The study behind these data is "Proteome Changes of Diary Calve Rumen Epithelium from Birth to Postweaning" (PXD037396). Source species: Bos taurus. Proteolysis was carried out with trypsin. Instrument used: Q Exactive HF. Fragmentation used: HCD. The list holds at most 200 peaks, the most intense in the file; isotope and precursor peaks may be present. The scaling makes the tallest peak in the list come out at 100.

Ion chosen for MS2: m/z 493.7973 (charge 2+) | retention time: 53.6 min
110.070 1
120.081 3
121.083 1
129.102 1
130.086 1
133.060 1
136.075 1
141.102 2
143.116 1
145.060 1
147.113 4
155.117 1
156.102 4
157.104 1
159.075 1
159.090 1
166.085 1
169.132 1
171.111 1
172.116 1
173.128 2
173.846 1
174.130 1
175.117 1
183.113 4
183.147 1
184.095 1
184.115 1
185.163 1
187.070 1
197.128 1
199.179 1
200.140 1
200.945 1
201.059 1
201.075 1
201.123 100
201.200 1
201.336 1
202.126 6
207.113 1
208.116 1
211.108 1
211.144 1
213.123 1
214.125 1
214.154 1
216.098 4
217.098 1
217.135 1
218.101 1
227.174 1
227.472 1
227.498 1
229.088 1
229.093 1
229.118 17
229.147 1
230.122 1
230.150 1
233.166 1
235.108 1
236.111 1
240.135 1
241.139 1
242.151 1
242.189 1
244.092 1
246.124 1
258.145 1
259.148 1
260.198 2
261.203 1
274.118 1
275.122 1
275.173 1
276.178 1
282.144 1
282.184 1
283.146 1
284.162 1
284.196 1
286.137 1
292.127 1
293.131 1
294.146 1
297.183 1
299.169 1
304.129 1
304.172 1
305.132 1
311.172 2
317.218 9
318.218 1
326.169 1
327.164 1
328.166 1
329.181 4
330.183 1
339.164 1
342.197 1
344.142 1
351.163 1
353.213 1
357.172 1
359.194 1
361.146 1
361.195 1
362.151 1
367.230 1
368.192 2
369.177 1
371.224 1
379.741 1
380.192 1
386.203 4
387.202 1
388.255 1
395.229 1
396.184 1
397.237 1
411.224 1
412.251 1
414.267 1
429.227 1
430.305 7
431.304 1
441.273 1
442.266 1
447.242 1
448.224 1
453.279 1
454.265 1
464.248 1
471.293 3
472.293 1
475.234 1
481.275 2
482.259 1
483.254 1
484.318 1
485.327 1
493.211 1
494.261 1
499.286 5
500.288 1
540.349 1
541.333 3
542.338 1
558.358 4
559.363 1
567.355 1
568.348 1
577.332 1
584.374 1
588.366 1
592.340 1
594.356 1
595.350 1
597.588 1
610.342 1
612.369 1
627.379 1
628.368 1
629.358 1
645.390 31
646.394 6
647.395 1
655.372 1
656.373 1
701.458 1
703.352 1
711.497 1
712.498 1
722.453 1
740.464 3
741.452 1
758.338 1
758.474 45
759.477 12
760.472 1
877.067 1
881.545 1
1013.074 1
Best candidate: DILSQLGIK (very high, 99%)
PTMs: none
Molecular formula: C44H79N11O14
Measured neutral mass: 985.580 Da
Order not fixed by the main ion series: D1-I2
Peak identities:
  129.102 y1-H2O+
  130.086 y1-NH3+
  143.116 LG-CO internal
  147.113 y1+
  171.111 LG internal
  199.179 IL-CO internal
  201.123 a2+
  202.126 a2+ isotope
  211.108 b2-H2O+
  214.154 QL-CO internal
  216.098 SQ internal
  217.098 SQ internal isotope
  227.174 IL internal
  229.118 b2+
  230.122 b2+ isotope
  242.151 QL internal
  260.198 y2+
  261.203 y2+ isotope
  284.196 LGI internal
  299.169 QLG internal
  311.172 LSQ-H2O internal
  317.218 y3+
  318.218 y3+ isotope
  329.181 LSQ internal
  330.183 LSQ internal isotope
  342.197 b3+
  371.224 y7-NH3++
  379.741 y7++
  386.203 SQLG internal
  387.202 SQLG internal isotope
  411.224 b4-H2O+
  429.227 b4+
  430.305 y4+
  442.266 ILSQ internal
  541.333 y5-NH3+
  542.338 y5-NH3+ isotope
  558.358 y5+
  559.363 y5+ isotope
  627.379 y6-H2O+
  628.368 y6-NH3+
  645.390 y6+
  646.394 y6+ isotope
  647.395 y6+ 2nd isotope
  740.464 y7-H2O+
  741.452 y7-NH3+
  758.474 y7+
  759.477 y7+ isotope